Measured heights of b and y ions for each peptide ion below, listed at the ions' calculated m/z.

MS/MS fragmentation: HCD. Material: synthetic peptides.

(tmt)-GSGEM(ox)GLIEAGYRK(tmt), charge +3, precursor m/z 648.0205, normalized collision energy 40
266.69	4	y2++
287.19	16	b1+
348.22	5	y3++
374.22	13	b2+
376.28	53	y1+
376.73	6	y4++
412.25	100	y5++
431.25	17	b3+
476.77	7	y6++
532.38	2	y2+
560.29	45	b4+
589.86	5	y8++
618.37	31	y9++
695.44	2	y3+
707.32	4	b5+
752.46	10	y4+
764.34	27	b6+
823.50	22	y5+
828.43	1	y13++
877.43	15	b7+
952.54	27	y6+
990.51	2	b8+
1065.63	19	y7+
1119.56	2	b9+
1178.71	4	y8+
1235.73	12	y9+
1568.83	8	y12+

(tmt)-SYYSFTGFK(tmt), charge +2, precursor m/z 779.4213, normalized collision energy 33
317.20	100	b1+
376.28	87	y1+
480.27	94	b2+
523.34	30	y2+
580.37	85	y3+
643.33	75	b3+
681.41	77	y4+
730.36	59	b4+
828.48	49	y5+
877.43	36	b5+
915.51	76	y6+
978.48	31	b6+
1035.50	23	b7+
1078.58	46	y7+
1182.57	22	b8+
1241.64	34	y8+

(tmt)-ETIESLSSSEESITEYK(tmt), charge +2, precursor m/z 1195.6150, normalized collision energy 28
359.21	63	b1+
376.28	83	y1+
460.26	48	b2+
539.34	99	y2+
573.34	60	b3+
668.38	50	y3+
702.39	100	b4+
769.43	96	y4+
789.42	41	b5+
902.50	60	b6+
969.55	49	y6+
989.54	36	b7+
1098.59	29	y7+
1292.64	31	b10+
1314.66	36	y9+
1401.69	26	y10+
1421.68	26	b11+
1488.73	59	y11+

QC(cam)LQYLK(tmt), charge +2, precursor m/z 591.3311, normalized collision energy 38
289.10	29	b2+
376.28	100	y1+
402.18	21	b3+
489.36	83	y2+
652.42	79	y3+
780.48	34	y4+
893.57	26	y5+

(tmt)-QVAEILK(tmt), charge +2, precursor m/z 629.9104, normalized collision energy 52
358.23	100	b1+
376.28	22	y1+
457.30	35	b2+
489.36	10	y2+
528.33	28	b3+
602.44	3	y3+
657.38	24	b4+
770.46	1	b5+

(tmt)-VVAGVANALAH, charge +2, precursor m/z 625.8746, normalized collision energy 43
156.08	100	y1+
227.11	17	y2+
329.24	19	b1+
340.20	2	y3+
428.31	16	b2+
499.34	13	b3+
556.37	40	b4+
655.43	40	b5+
726.47	32	b6+
840.51	31	b7+
911.55	18	b8+
1024.64	3	b9+

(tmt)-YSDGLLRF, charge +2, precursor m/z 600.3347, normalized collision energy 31
166.09	6	y1+
322.19	5	y2+
393.23	7	b1+
435.27	4	y3+
480.27	4	b2+
517.80	31	b7++
595.29	100	b3+
605.38	97	y5+
652.31	17	b4+
720.40	4	y6+
765.40	53	b5+
807.44	16	y7+
878.48	24	b6+

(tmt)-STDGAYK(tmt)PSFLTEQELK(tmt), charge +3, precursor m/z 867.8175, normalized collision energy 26
533.28	40	b3+
591.33	60	b7++
813.45	20	b11++
863.97	20	b12++
928.50	40	b13++
1035.09	100	y14++
1057.05	40	b15++
1420.79	40	y10+

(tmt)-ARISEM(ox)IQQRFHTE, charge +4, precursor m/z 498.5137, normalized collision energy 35
148.06	56	y1+
229.16	17	b2++
249.11	100	y2+
301.21	5	b1+
329.22	3	b4++
386.17	8	y3+
393.74	49	b5++
457.31	3	b2+
467.25	60	b6++
486.94	68	b10+++
523.80	16	b7++
529.77	3	y8++
535.96	36	b11+++
581.65	98	b12+++
587.83	6	b8++
615.33	5	b13+++
729.91	3	b10++
817.40	6	y6+
945.45	3	y7+

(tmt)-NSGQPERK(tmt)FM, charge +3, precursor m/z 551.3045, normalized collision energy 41
150.06	7	y1+
297.13	11	y2+
344.21	28	b1+
405.75	17	y4++
431.25	28	b2+
488.27	67	b3+
499.76	20	b7++
518.79	22	y6++
616.33	100	b4+
654.38	33	y3+
654.85	20	y9++
842.42	11	b6+

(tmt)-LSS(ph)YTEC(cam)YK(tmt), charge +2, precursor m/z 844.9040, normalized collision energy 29
343.25	100	b1+
376.28	70	y1+
430.29	42	b2+
539.34	30	y2+
699.37	54	y3+
828.41	34	y4+
929.46	34	y5+
1092.52	50	y6+
1259.52	7	y7+

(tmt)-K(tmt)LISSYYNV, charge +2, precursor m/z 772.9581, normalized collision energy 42
118.09	4	y1+
232.13	16	y2+
450.82	93	b4++
494.33	100	b5++
575.87	36	b6++
587.43	54	b1+
657.40	6	b7++
700.51	28	b2+
714.42	3	b8++
813.60	21	b3+
900.63	18	b4+
987.66	22	b5+
1150.72	7	b6+

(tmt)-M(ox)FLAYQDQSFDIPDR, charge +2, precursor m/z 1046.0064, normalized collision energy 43
175.12	92	y1+
290.15	5	y2+
377.21	14	b1+
387.20	44	y3+
500.28	100	y4+
524.27	7	b2+
615.31	4	y5+
637.36	4	b3+
708.40	5	b4+
762.38	3	y6+
849.41	2	y7+
871.46	1	b5+
977.47	10	y8+
1092.50	1	y9+
1383.62	1	y11+
1454.65	2	y12+